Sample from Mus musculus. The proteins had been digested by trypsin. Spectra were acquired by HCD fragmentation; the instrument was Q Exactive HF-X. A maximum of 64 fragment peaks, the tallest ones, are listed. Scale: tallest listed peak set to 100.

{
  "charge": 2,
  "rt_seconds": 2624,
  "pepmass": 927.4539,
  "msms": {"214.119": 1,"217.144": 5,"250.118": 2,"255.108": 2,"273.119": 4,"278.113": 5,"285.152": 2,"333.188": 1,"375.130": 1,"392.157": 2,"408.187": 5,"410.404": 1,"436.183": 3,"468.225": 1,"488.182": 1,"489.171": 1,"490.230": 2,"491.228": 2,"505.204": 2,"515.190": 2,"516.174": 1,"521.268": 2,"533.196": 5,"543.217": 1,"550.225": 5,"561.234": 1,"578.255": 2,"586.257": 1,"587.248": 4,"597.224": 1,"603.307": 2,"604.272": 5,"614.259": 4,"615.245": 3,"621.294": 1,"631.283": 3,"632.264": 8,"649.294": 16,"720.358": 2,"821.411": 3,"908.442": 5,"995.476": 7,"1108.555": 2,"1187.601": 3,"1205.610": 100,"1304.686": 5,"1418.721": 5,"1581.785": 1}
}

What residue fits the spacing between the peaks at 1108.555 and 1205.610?
The match is proline (P): gap 97.055, residue mass 97.053.

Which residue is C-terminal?
It is arginine (R).

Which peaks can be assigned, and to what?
[(214.119, "internal-NV"), (250.118, "internal-NY-CO"), (255.108, "b3-H2O+"), (273.119, "b3+"), (278.113, "internal-NY"), (333.188, "y3+"), (392.157, "internal-NYN"), (408.187, "a4+"), (436.183, "b4+"), (491.228, "internal-NYNV"), (521.268, "y5+"), (533.196, "b5-NH3+"), (550.225, "b5+"), (603.307, "y12++"), (631.283, "b6-H2O+"), (632.264, "b6-NH3+"), (649.294, "b6+"), (720.358, "y7+"), (821.411, "y8+"), (908.442, "y9+"), (995.476, "y10+"), (1108.555, "y11+"), (1187.601, "y12-H2O+"), (1205.610, "y12+"), (1304.686, "y13+"), (1418.721, "y14+"), (1581.785, "y15+")]

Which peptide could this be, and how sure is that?
ASNYNVPLSSTAQSTSAR
Estimated confidence: almost certain, 99%
Also possible: nothing close